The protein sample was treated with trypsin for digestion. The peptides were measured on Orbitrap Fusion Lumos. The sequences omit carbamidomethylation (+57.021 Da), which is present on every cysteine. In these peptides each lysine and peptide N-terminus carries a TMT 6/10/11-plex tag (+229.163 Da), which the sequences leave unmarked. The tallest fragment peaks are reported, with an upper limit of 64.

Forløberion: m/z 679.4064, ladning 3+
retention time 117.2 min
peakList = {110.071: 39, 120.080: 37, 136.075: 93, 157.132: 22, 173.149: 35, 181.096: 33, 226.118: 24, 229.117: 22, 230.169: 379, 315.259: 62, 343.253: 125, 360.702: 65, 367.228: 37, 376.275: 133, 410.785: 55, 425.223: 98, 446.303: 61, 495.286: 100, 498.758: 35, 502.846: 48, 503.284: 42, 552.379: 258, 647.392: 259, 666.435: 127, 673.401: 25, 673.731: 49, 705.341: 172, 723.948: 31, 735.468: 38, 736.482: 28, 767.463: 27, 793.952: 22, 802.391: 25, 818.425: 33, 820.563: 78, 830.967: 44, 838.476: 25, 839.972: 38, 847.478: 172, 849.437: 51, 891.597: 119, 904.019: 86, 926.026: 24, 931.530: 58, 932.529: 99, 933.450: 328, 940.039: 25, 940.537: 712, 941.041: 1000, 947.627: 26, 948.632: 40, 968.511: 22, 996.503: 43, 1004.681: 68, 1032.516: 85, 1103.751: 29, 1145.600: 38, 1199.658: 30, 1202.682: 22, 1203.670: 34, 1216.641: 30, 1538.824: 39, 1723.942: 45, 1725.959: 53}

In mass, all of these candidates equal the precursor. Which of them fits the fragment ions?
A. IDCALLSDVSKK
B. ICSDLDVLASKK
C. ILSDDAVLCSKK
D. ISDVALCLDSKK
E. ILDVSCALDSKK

Option B, ICSDLDVLASKK. The matched b and y ions number 7 for A, 22 for B, 7 for C, 7 for D and 7 for E.

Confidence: 0.99
Peak identities:
  230.169 whole tag
  315.259 a(1)
  343.253 b(1)
  376.275 y(1)
  410.785 y(3) 2+
  446.303 y(4) 2+
  502.846 y(5) 2+
  503.284 b(2)
  552.379 y(6) 2+
  666.435 y(8) 2+
  673.401 prec-H2O 3+
  673.731 prec-NH3 3+
  705.341 b(4)
  723.948 y(9) 2+
  767.463 y(10) 2+
  818.425 b(5)
  820.563 y(3)
  830.967 b(11) 2+
  838.476 y(11)-H2O 2+
  847.478 y(11) 2+
  891.597 y(4)
  933.450 b(6)
  1004.681 y(5)
  1032.516 b(7)
  1103.751 y(6)
  1145.600 b(8)
  1216.641 b(9)